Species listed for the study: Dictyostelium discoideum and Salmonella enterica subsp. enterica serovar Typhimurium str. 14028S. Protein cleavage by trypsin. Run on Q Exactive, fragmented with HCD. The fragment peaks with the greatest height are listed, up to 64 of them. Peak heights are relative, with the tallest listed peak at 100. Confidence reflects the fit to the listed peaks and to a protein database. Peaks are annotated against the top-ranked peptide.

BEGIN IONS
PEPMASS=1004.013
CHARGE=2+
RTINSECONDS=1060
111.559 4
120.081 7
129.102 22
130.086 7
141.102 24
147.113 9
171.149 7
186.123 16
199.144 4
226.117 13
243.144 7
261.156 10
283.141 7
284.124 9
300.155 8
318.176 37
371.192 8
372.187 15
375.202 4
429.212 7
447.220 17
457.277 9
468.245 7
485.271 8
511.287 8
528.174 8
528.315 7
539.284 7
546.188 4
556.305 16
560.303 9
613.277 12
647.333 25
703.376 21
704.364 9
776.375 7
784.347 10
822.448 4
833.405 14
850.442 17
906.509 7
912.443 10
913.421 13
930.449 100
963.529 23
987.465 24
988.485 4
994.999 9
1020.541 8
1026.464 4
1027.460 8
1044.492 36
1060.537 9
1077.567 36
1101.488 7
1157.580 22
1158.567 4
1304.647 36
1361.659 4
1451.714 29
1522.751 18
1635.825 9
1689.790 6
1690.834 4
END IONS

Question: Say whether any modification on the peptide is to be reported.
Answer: Yes. The peptide carries the following: carbamidomethylation on the N-terminus.

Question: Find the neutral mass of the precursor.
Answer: 2006.011 Da; that is (m/z − 1.00728) times 2.

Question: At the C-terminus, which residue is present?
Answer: The residue is lysine (K).

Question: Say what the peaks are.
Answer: 120.081 (immonium F); 129.102 (y1-H2O); 130.086 (y1-NH3); 147.113 (y1); 186.123 (b1); 226.117 (b2-NH3); 243.144 (b2); 261.156 (y2); 284.124 (internal-PGE); 300.155 (internal-GEL); 318.176 (y3); 371.192 (internal-GELA); 372.187 (b3); 375.202 (internal-FLN); 429.212 (y4-H2O); 447.220 (y4); 457.277 (a4); 468.245 (b4-NH3); 485.271 (b4); 528.315 (a5); 539.284 (b9 2+); 556.305 (b5); 560.303 (y5); 613.277 (internal-PGESLE); 647.333 (y6); 703.376 (b6); 776.375 (y7); 822.448 (a7); 833.405 (y8); 850.442 (b7); 912.443 (y9-H2O); 913.421 (y9-NH3); 930.449 (y9); 963.529 (b8); 994.999 (parent-H2O 2+); 1027.460 (y10-NH3); 1044.492 (y10); 1060.537 (b9-NH3); 1077.567 (b9); 1157.580 (y11); 1304.647 (y12); 1451.714 (y13); 1522.751 (y14); 1635.825 (y15)

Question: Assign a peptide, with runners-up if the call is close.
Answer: [+57.0215]-KGELAFFLNPGESLEGNK, probability 85%